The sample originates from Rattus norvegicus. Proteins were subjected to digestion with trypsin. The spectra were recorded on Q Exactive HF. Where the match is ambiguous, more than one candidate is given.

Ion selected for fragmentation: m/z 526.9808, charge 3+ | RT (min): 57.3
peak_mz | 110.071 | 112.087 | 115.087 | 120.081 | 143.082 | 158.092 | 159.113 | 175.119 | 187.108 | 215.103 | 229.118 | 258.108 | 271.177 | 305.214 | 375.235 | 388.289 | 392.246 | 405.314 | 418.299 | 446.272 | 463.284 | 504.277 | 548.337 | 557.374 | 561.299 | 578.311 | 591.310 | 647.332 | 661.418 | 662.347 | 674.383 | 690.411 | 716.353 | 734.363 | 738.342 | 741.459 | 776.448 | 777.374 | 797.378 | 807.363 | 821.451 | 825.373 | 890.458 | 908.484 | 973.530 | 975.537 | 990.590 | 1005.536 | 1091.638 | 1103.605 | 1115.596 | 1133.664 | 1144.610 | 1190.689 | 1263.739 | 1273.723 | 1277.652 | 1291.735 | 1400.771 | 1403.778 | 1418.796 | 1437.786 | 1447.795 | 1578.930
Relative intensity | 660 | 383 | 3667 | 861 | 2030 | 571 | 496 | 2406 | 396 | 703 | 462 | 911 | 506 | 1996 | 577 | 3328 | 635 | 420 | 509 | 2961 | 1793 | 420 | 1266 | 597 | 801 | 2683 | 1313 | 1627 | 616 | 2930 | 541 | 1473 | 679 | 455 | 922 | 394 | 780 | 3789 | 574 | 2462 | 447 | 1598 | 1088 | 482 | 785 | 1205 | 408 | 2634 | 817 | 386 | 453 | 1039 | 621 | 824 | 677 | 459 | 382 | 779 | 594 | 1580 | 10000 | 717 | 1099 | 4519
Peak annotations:
y1 +R: 175.119
y4 +GTI: 446.272
y5 +D: 561.299
y6 +I: 674.383
y7 +F: 821.451
y8 +S: 908.484
y9 +P: 1005.536
b1 +[+304.2071]-L: 418.299
b7: 1133.664
b8 +G: 1190.689
b9 +T: 1291.735
y1-17: 158.092
y2-17: 271.177
y10-17: 1144.610
b2-17: 557.374
b4-17: 741.459
b9-18: 1273.723
a9: 1263.739
precursor: 1578.930
immonium R-17: 112.087
immonium F: 120.081
whole tag: 305.214
Call: [+304.2071]-LRPSFIDGTIR
Confidence: 0.99
Chemical formula: C65[13C]7H120N18[15N]2O19
Precursor mass error: -0.5 ppm
Matched intensity: 30%
Cleavages seen: 10 of 10
Cleavage: one end was not made by the enzyme
Order not fixed by the main ion series: none